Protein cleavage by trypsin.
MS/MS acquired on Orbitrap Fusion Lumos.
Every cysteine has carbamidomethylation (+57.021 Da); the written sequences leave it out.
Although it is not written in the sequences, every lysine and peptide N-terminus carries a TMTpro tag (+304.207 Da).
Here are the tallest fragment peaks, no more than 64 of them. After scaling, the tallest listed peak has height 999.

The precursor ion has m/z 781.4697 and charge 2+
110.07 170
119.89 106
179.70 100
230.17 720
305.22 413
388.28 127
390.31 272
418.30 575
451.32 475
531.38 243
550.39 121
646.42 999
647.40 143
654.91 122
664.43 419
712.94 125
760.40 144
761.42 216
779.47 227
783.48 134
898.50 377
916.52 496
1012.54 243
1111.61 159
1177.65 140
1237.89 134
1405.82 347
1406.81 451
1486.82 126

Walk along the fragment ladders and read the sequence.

In neutral form, the 2+ precursor at m/z 781.4697 has a mass of 1560.925 Da.

The y ladder begins at 19.018 (water plus a proton) and is read from the C-terminus:
y1 451.32: +432.30 = K(+304.21)
y2 550.39: +99.07 = V
y3 664.43: +114.04 = N
y4 779.47: +115.04 = D
y5 916.52: +137.05 = H
MH+ minus the last y ion: 645.41 = a gap, left open

b series | from N-terminus | start H+ (1.007):
b1 418.30: +417.29 = L/I with the terminal +304.21
b2 531.38: +113.08 = L/I
b3 646.42: +115.04 = D
b4 783.48: +137.06 = H
b5 898.50: +115.02 = D
b6 1012.54: +114.04 = N
b7 1111.61: +99.07 = V
(MH+ - H2O) less the final b ion: 432.31 = K(+304.21)

The peptide that matches is LLDHDNVK, with a calculated mass of 1560.912 Da. The steps do not tell L from I, so the letters chosen there are not shown by the ladders.

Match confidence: secure
Peak annotations:
- 110.07: H immonium
- 305.22: tag ion
- 390.31: a1+
- 418.30: b1+
- 451.32: y1+
- 531.38: b2+
- 550.39: y2+
- 646.42: b3+
- 647.40: y3-NH3+
- 664.43: y3+
- 779.47: y4+
- 783.48: b4+
- 898.50: b5+
- 916.52: y5+
- 1012.54: b6+
- 1111.61: b7+